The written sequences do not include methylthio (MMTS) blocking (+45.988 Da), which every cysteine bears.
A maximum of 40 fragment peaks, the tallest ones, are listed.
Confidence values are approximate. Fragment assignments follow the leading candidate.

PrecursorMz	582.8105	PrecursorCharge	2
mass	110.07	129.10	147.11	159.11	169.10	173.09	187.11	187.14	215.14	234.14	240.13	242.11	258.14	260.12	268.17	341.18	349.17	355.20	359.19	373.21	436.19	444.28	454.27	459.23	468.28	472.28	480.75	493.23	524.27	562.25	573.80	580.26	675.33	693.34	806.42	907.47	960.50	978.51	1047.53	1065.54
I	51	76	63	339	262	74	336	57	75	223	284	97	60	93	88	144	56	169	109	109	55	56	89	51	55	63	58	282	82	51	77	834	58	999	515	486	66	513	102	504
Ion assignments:
y1-H2O	129.10
y1	147.11
a2	159.11
b2-H2O	169.10
internal AT	173.09
b2	187.11
internal TL	215.14
y2	234.14
b3-H2O	240.13
internal SAT-H2O	242.11
b3	258.14
internal SAT	260.12
b4-H2O	341.18
y3	349.17
b4	359.19
internal SATL	373.21
a5	444.28
b5-H2O	454.27
b5	472.28
y10-H2O^2	480.75
y5	493.23
y11-H2O^2	524.27
y6-H2O	562.25
prec-H2O^2	573.80
y6	580.26
y7-H2O	675.33
y7	693.34
y8	806.42
y9	907.47
y10-H2O	960.50
y10	978.51
y11-H2O	1047.53
y11	1065.54
What it could be:
* VSATLLSGSDSK (confidence 99%)
Precursor error: +2.6 ppm
Bonds covered: 10 of 11
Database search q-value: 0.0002
Order not fixed by the main ion series: G8-S9

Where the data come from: The sample derives from Rattus norvegicus. Experimental condition: strain: BXH6 recombinant inbred; material: liver; genotype: wild type. The proteins underwent trypsin digestion. The spectra come from Orbitrap Exploris 480, and fragmentation was by HCD.